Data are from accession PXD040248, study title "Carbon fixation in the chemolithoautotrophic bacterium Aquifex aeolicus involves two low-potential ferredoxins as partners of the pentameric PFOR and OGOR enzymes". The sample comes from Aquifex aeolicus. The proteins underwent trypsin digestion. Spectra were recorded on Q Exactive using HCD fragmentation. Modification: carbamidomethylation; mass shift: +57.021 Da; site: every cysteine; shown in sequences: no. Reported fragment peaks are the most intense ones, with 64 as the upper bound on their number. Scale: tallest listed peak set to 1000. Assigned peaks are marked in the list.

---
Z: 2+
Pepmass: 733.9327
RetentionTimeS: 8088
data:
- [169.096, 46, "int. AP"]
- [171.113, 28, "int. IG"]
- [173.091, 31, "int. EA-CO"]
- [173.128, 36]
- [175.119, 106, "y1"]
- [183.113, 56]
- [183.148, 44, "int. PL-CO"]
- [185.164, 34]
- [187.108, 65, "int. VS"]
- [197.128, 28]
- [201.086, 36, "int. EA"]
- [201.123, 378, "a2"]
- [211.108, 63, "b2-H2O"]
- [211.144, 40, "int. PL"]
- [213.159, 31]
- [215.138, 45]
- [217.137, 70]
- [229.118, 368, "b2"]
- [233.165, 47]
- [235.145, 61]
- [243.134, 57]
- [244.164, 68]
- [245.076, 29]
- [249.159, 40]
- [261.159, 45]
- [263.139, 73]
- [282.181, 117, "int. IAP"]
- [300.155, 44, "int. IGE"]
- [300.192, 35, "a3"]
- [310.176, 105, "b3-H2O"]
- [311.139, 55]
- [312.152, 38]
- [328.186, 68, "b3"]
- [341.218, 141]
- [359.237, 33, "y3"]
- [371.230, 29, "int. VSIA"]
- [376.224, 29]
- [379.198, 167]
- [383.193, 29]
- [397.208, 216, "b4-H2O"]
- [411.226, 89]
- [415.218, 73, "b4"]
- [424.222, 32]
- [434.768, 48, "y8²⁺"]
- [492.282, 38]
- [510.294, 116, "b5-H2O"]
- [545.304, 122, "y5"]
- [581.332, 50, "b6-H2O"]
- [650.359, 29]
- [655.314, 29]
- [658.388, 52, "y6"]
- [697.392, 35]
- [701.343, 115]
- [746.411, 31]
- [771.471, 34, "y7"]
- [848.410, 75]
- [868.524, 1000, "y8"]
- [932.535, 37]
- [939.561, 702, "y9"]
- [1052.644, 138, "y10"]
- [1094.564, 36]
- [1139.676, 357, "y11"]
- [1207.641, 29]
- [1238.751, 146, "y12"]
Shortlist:
1. EVVSIAPLIGEAIR | high, 99%
Chemical formula: C66H115N17O20
Cleavages seen: 10 of 13
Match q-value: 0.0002
Protein: Ribose-phosphate pyrophosphokinase (prs, O67556)
Taxon: Aquifex aeolicus
Order not shown by the fragments: E1-V2, G10-E11, A12-I13